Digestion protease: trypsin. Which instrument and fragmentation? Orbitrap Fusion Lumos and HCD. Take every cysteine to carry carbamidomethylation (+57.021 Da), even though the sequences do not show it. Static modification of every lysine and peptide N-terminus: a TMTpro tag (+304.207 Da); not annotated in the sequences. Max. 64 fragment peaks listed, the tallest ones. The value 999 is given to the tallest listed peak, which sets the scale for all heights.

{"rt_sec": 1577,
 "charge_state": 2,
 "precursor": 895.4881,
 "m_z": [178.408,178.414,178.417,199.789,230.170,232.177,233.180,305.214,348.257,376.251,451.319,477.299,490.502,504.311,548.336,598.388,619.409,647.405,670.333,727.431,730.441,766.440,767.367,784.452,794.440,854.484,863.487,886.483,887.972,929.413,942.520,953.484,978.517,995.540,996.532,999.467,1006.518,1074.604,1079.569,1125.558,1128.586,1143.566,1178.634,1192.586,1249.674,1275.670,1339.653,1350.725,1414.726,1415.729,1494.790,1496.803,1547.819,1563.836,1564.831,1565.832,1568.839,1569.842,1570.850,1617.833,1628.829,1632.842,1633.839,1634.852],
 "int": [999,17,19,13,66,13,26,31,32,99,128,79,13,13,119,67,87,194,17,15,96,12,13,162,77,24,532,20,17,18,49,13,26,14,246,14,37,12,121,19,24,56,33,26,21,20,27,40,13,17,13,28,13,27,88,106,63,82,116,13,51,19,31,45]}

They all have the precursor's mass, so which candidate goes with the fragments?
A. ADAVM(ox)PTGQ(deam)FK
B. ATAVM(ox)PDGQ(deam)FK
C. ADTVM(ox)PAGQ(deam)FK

Best fit: B
Matched b and y ions stand at 9 for A, 15 for B and 9 for C.

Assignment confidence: 0.99
Fragment ions:
451.32  y1
598.39  y2
727.43  y3
784.45  y4
996.53  y6
1143.57  y7
1414.73  y10
376.25  b1
477.30  b2
548.34  b3
647.41  b4
794.44  b5
1006.52  b7
1192.59  b9
1339.65  b10
766.44  y4-H2O
978.52  y6-H2O
1079.57  y7-CH4SO
1125.56  y7-H2O
1178.63  y8-CH4SO
1249.67  y9-CH4SO
1350.73  y10-CH4SO
730.44  b5-CH4SO
942.52  b7-CH4SO
1128.59  b9-CH4SO
348.26  a1
619.41  a4
863.49  parent-CH4SO++
886.48  parent-H2O++
305.21  cleaved tag
1415.73  y10 isotope